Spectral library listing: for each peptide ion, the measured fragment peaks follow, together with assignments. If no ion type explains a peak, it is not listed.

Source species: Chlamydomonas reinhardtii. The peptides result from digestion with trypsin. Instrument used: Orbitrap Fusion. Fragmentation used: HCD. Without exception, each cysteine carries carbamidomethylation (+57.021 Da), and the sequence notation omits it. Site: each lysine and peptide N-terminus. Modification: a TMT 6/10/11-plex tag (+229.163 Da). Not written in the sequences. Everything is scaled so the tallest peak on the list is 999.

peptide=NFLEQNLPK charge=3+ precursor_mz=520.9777
102.055, 15 = imm. E
230.171, 57 = intact tag
237.168, 115 = y2++
240.098, 31 = internal EQ-H2O
243.109, 30 = internal QN
258.109, 13 = internal EQ
344.214, 43 = b1
376.276, 143 = y1
463.288, 24 = a2
473.329, 999 = y2
491.283, 233 = b2
576.372, 23 = a3
586.415, 31 = y3
604.367, 294 = b3
683.431, 17 = y4-NH3
700.458, 29 = y4
705.416, 28 = a4
733.411, 270 = b4
811.491, 11 = y5-NH3
833.476, 19 = a5
861.470, 172 = b5
947.517, 32 = a6
958.487, 23 = b6-NH3
975.512, 219 = b6
1088.595, 13 = b7
Conf.: very strong

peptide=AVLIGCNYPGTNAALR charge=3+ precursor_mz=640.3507
136.076, 423 = imm. Y
175.119, 435 = y1
230.170, 645 = intact tag
513.360, 372 = b3
626.449, 294 = b4
683.465, 209 = b5
702.393, 164 = y7
799.443, 999 = y8
843.503, 164 = b6
957.542, 343 = b7
Conf.: very strong

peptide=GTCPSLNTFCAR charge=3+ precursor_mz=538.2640
133.043, 62 = imm. C(cam)
175.119, 73 = y1
388.239, 168 = b2
389.160, 50 = y3-NH3
406.187, 140 = y3
520.276, 154 = a3
548.271, 999 = b3
553.255, 295 = y4
654.303, 332 = y5
704.358, 89 = a5
714.344, 402 = b5-H2O
732.355, 432 = b5
750.333, 169 = y6-H2O
751.325, 264 = y6-NH3
768.347, 857 = y6
817.441, 86 = a6
845.437, 100 = b6
863.425, 53 = y7-H2O
864.410, 118 = y7-NH3
881.429, 276 = y7
950.451, 51 = y8-H2O
951.439, 57 = y8-NH3
959.477, 49 = b7
Conf.: very strong

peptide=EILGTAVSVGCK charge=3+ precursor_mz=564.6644
159.113, 78 = internal VS-CO
169.098, 25 = internal VS-H2O
187.108, 52 = internal VS
230.171, 53 = intact tag
268.657, 38 = y2++
297.168, 24 = y3++
346.702, 19 = y4++
359.213, 28 = b1
376.276, 172 = y1
472.298, 81 = b2
536.308, 256 = y2
585.383, 119 = b3
593.329, 999 = y3
642.405, 111 = b4
692.399, 166 = y4
715.459, 25 = a5
725.442, 187 = b5-H2O
743.453, 308 = b5
779.431, 280 = y5
786.496, 30 = a6
796.480, 74 = b6-H2O
814.490, 486 = b6
878.501, 26 = y6
913.559, 96 = b7
982.580, 191 = b8-H2O
1000.591, 75 = b8
Conf.: very strong